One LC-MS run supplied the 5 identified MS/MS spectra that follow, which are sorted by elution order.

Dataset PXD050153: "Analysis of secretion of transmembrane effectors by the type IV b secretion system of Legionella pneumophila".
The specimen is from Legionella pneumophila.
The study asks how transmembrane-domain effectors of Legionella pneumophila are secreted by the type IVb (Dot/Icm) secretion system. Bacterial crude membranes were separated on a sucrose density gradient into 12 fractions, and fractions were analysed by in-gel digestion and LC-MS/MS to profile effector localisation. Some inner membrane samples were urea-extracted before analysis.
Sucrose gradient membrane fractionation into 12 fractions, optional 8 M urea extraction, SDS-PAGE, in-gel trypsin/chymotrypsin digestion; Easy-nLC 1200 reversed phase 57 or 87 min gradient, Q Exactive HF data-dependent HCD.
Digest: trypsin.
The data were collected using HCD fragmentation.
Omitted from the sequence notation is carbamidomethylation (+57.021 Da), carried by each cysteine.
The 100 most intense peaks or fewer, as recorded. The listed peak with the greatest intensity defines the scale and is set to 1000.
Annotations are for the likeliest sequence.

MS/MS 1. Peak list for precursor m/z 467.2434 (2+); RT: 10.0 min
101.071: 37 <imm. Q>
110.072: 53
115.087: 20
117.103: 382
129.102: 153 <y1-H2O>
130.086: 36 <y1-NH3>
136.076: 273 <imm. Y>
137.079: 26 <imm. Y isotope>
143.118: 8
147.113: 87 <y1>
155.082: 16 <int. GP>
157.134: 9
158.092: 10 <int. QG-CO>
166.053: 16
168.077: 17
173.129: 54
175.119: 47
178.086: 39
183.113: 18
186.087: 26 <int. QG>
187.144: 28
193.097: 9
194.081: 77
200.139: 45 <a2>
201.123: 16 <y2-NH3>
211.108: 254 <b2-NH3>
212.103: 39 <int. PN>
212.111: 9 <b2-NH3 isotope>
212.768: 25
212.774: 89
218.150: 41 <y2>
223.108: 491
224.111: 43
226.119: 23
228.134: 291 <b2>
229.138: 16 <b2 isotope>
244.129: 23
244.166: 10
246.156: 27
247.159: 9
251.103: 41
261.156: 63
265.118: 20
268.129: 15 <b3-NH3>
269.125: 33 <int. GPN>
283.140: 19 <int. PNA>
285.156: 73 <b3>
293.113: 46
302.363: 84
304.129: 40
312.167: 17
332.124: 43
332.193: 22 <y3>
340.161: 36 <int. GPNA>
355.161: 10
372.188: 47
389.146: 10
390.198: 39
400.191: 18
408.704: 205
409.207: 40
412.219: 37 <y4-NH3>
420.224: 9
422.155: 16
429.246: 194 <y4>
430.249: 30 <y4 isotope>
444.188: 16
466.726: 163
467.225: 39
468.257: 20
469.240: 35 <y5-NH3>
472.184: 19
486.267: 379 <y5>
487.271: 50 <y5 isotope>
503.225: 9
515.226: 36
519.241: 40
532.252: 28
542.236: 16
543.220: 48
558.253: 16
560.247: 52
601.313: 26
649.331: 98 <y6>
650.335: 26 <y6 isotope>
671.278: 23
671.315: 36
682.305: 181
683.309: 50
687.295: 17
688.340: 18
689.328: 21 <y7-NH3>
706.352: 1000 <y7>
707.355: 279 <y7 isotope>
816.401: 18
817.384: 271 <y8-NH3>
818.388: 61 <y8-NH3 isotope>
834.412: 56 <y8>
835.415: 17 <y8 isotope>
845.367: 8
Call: VQGYGPNAK - 0.99
Monoisotopic mass: 932.4716 Da
Bonds covered: 8 of 8
Order taken from the database: none

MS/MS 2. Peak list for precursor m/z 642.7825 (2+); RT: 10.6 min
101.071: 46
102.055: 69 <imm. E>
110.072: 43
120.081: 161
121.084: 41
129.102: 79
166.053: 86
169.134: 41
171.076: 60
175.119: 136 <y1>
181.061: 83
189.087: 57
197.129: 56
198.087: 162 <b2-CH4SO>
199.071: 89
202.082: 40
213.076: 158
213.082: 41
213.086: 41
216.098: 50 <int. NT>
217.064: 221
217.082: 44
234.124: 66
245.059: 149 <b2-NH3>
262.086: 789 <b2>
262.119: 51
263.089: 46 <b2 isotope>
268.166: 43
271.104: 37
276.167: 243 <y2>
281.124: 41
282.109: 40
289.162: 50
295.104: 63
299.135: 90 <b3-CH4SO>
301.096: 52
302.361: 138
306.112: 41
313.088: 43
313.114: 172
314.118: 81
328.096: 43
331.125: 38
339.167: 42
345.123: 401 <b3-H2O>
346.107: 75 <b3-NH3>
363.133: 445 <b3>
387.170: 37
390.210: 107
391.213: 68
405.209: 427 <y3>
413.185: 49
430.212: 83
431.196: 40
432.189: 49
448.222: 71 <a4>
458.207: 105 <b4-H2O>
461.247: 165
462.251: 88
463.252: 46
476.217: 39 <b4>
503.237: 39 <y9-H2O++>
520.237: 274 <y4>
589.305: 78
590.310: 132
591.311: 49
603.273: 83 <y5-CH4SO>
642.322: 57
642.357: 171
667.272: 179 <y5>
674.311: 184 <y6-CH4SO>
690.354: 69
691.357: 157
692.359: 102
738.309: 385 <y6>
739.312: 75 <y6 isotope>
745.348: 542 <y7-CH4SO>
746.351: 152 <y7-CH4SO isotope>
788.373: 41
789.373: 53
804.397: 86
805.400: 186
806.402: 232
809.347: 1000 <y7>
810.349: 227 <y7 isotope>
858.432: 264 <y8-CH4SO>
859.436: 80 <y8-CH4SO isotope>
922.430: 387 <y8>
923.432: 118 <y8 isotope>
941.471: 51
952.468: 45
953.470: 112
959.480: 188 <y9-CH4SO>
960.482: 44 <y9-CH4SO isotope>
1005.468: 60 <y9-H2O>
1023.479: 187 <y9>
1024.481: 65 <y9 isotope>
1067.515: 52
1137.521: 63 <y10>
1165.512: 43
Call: M[Oxidation]NTIAAM[Oxidation]DETR - 0.99
Monoisotopic mass: 1283.5486 Da
Bonds covered: 10 of 10
Order taken from the database: none

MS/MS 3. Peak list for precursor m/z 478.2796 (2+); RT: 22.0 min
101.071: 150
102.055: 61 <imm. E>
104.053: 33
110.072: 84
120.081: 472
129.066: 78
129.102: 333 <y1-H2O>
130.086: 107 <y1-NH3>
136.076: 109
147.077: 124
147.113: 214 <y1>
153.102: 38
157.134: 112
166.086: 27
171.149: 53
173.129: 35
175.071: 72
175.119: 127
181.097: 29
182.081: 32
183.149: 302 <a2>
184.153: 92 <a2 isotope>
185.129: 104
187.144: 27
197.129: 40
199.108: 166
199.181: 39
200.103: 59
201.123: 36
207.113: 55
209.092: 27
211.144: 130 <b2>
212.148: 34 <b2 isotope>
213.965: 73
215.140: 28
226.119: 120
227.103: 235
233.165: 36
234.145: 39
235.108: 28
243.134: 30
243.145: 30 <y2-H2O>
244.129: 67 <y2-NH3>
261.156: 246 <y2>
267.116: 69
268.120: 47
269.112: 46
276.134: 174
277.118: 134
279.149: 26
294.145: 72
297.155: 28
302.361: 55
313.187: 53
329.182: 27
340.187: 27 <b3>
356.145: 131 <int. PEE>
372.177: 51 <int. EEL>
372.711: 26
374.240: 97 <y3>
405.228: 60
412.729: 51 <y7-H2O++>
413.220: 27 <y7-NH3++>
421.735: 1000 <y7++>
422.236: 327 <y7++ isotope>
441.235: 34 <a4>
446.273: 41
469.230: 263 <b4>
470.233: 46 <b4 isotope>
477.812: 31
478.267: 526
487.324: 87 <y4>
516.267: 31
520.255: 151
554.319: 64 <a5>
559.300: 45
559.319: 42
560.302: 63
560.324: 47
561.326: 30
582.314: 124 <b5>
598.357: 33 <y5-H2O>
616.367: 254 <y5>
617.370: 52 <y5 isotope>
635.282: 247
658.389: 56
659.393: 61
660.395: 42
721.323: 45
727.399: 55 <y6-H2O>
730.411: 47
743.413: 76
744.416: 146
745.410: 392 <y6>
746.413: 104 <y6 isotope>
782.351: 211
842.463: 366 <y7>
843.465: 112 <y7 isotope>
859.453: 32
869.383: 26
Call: LPEELINK - 0.99
Monoisotopic mass: 954.5386 Da
Bonds covered: 7 of 7
Protein's organism: Legionella pneumophila
Order taken from the database: none

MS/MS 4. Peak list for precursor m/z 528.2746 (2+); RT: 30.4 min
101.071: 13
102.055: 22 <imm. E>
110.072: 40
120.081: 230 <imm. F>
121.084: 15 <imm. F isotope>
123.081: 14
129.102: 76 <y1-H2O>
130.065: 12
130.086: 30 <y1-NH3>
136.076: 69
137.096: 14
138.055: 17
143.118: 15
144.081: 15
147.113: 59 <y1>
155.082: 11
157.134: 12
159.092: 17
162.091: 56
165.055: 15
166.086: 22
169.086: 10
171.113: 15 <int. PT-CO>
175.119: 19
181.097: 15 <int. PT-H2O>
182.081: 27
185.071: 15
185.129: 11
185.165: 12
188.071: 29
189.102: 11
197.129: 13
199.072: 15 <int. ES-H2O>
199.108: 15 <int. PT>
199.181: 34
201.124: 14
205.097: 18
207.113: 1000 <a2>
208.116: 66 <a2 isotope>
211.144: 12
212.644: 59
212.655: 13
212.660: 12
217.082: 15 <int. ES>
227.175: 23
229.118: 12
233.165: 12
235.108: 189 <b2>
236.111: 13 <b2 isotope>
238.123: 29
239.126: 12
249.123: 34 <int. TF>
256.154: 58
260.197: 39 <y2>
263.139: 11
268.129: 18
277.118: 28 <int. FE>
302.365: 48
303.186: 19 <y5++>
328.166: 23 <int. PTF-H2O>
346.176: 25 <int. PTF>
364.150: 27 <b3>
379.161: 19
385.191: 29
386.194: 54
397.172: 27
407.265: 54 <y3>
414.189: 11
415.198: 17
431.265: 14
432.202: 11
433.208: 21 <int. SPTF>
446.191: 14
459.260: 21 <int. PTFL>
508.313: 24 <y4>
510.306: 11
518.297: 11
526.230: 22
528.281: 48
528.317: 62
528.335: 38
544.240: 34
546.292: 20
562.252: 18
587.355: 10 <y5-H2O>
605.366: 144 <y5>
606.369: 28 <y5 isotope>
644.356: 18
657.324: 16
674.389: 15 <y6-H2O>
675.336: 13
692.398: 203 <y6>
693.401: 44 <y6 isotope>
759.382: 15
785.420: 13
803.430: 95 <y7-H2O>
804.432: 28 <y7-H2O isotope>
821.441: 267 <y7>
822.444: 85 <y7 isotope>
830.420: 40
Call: SFESPTFLK - 0.99
Monoisotopic mass: 1054.5335 Da
Bonds covered: 7 of 8
Order taken from the database: S1-F2

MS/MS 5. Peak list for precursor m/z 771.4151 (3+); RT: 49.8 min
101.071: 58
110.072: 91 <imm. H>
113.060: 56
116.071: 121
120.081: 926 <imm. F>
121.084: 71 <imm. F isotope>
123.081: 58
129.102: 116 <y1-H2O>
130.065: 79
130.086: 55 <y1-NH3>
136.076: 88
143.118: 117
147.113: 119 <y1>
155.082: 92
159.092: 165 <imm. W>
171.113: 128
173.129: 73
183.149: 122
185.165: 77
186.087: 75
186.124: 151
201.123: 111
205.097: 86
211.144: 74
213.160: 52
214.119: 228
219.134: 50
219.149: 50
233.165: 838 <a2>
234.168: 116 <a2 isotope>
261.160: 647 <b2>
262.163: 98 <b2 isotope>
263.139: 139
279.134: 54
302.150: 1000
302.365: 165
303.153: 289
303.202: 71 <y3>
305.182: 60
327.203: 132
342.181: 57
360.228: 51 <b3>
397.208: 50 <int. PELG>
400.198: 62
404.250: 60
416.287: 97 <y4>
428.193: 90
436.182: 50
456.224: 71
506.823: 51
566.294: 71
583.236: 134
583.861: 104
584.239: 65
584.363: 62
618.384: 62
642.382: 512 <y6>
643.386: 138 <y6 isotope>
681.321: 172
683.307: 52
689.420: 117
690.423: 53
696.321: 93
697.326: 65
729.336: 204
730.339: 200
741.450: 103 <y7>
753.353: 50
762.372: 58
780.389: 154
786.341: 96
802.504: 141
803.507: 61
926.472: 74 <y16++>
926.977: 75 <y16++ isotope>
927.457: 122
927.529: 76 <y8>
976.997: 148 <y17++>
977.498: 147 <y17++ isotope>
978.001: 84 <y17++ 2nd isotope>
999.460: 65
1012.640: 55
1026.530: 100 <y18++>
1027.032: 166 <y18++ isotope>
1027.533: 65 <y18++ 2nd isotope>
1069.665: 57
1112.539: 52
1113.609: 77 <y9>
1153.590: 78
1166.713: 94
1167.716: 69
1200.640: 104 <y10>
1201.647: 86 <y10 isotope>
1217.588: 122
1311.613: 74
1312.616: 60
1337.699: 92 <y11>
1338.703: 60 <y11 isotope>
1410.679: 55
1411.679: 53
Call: FLVTSNDVVHSWWVPELGVK - 0.90
Monoisotopic mass: 2311.2001 Da
Bonds covered: 12 of 19
Order taken from the database: F1-L2, S5-V9, P15-E16, G18-V19